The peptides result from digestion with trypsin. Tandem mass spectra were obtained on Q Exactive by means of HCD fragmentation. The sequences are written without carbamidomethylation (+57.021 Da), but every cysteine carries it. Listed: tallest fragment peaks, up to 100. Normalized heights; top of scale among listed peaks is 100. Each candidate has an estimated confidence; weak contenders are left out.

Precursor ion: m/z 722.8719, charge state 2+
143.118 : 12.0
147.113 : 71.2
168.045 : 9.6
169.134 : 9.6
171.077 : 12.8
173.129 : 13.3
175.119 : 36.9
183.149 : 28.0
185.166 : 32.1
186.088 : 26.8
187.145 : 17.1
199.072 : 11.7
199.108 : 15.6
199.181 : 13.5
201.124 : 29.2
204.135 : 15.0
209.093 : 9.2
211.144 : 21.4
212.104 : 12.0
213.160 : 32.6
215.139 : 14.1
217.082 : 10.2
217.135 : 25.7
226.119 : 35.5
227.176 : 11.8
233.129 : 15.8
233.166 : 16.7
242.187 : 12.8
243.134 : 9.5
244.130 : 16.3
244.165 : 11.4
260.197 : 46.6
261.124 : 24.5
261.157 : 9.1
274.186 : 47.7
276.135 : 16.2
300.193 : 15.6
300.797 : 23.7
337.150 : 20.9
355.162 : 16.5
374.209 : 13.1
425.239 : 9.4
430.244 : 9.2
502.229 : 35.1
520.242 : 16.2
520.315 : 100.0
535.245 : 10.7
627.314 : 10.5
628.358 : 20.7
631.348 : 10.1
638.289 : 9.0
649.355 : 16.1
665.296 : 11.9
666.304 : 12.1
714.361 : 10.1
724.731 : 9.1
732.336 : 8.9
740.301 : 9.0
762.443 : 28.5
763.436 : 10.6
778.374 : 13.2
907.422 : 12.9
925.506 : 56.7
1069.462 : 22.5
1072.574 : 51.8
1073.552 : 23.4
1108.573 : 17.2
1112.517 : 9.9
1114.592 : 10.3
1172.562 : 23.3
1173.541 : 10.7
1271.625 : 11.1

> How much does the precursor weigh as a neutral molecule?
With 1.00728 as the proton mass, (m/z − 1.00728) × 2 = 1443.729 Da.

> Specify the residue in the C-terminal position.
It is lysine (K).

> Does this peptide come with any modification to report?
None.

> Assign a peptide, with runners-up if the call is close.
EDKFYLEPYLK (near certain)

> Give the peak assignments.
y1 (147.113), y2 (260.197), y4 (520.315), y5 (649.355), y6 (762.443), y7 (925.506), y8 (1072.574), b4 (520.242), y2-H2O (242.187), y5-H2O (631.348), b3-H2O (355.162), b4-H2O (502.229), b5-H2O (665.296), b6-H2O (778.374), b7-H2O (907.422), a2 (217.082), precursor-NH3 2+ (714.361), int PYL (374.209)

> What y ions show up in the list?
y1, y2, y4, y5, y6, y7 and y8.